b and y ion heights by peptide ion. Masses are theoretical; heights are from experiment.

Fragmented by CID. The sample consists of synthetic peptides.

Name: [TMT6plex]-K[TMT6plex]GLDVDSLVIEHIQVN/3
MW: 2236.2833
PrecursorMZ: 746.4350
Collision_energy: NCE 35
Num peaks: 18
360.188 3 y3
379.270 3 b3^2
436.784 35 b4^2
486.318 3 b5^2
543.832 27 b6^2
587.428 11 b1
610.331 5 y5
644.450 30 b2
693.424 70 b9^2
749.966 11 b10^2
814.487 100 b11^2
852.457 3 y7
883.017 49 b12^2
939.559 35 b13^2
1003.588 14 b14^2
1053.122 8 b15^2
1151.642 3 y10
1365.737 3 y12

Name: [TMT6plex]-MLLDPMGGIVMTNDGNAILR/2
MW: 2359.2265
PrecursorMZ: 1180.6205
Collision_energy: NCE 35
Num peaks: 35
361.211 7 b1
472.324 1 y4
474.295 12 b2
586.367 1 y5
587.379 12 b3
602.311 1 y11^2
643.389 28 y6
702.406 100 b4
758.416 2 y7
799.459 2 b5
829.921 2 y16^2
872.458 3 y8
930.499 6 b6
973.506 7 y9
987.520 4 b7
1000.519 2 y19^2
1044.542 5 b8
1104.547 10 y10
1157.626 11 b9
1203.615 6 y11
1256.694 7 b10
1316.699 2 y12
1373.721 4 y13
1387.735 4 b11
1430.742 8 y14
1488.783 2 b12
1561.782 2 y15
1602.826 1 b13
1658.835 77 y16
1717.852 11 b14
1773.862 6 y17
1774.874 7 b15
1886.946 3 y18
1888.917 2 b16
2000.030 2 y19

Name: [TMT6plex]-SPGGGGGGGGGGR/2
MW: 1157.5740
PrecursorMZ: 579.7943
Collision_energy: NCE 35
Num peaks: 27
175.119 3 y1
230.617 24 y6^2
259.128 1 y7^2
287.638 4 y8^2
289.162 15 y3
316.149 2 y9^2
317.202 33 b1
344.660 1 y10^2
346.183 1 y4
403.205 3 y5
421.697 12 y12^2
471.276 4 b3
517.248 2 y7
528.298 6 b4
574.269 1 y8
585.319 1 b5
631.291 3 y9
642.341 4 b6
688.312 7 y10
699.362 5 b7
745.334 6 y11
756.384 3 b8
813.405 6 b9
842.386 100 y12
870.427 3 b10
927.448 3 b11
984.470 7 b12

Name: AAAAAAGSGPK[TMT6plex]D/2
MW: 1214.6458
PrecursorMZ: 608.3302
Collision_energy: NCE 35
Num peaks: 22
214.119 5 b3
285.156 14 b4
356.193 28 b5
395.219 2 y6^2
427.230 44 b6
430.737 4 y7^2
466.256 16 y8^2
484.251 25 b7
491.303 5 y2
501.775 18 y9^2
537.293 22 y10^2
541.811 54 b11^2
571.283 48 b8
572.812 13 y11^2
588.355 100 y3
628.305 28 b9
645.377 93 y4
725.358 4 b10
732.409 49 y5
789.430 93 y6
860.468 49 y7
931.505 12 y8

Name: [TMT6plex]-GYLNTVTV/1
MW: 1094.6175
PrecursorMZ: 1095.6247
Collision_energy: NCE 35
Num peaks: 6
450.255 10 b2
563.339 13 b3
677.382 25 b4
778.430 57 b5
877.498 100 b6
978.546 55 b7

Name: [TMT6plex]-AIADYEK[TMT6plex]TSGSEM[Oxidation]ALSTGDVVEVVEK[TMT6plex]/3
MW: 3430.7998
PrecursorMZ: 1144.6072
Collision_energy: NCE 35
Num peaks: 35
376.276 27 y1
414.291 7 b2
485.328 7 b3
505.318 33 y2
600.355 67 b4
601.845 27 y9^2
604.387 47 y3
625.363 7 b7^2
703.455 40 y4
791.430 13 b11^2
832.498 53 y5
855.951 47 b12^2
892.461 13 b6
931.566 53 y6
964.987 20 b14^2
1021.529 100 b15^2
1030.635 53 y7
1092.051 47 y19^2
1115.569 20 b17^2
1201.594 80 b19^2
1202.683 100 y9
1251.128 13 b20^2
1270.680 20 y20^2
1300.662 7 b21^2
1303.731 33 y10
1335.201 7 y21^2
1350.767 7 b8
1365.183 33 b22^2
1390.763 60 y11
1414.717 40 b23^2
1416.733 60 y22^2
1464.252 33 b24^2
1503.847 20 y12
1509.765 13 y24^2
1574.884 7 y13

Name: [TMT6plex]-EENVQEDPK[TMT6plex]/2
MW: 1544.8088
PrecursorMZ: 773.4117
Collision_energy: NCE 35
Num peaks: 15
359.213 2 b1
376.276 4 y1
472.766 6 y6^2
473.328 86 y2
488.255 3 b2
588.355 3 y3
602.298 3 b3
701.367 5 b4
717.398 1 y4
829.425 4 b5
845.457 2 y5
958.468 5 b6
1058.568 2 y7
1073.495 100 b7
1187.611 1 y8